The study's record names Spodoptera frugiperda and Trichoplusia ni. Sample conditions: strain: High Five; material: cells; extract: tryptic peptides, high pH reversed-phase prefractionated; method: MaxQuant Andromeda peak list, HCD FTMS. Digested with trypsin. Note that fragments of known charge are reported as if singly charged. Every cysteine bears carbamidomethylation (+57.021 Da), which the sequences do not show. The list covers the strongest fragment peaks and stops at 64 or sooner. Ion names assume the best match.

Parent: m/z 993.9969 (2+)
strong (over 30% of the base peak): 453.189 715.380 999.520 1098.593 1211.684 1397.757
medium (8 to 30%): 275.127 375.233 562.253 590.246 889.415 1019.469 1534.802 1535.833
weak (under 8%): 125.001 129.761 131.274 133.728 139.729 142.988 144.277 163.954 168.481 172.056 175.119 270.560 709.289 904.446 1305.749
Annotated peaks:
175.119 y1 +R
375.233 y3 +VT
715.380 y7
999.520 y10 +GNI
1098.593 y11 +V
1211.684 y12 +L
1397.757 y13 +W
1534.802 y14 +H
453.189 b3 +EWH
590.246 b4 +H
889.415 b6 +WL
562.253 a4
275.127 int(HH)
Rank 1: EWHHWLVGNIPGADVTR
Certainty: 99%
Lower-ranked matches: none
Mods: none | Calculated monoisotopic mass: 1985.9860 Da | Protein: Protein D3-like (LOC113503211, A0A7E5WKN5) | Residues: 82-98 | Measured neutral mass: 1985.979 Da | Stretches of unproven order: E1-H3, G8-I10, P11-D14, V15-T16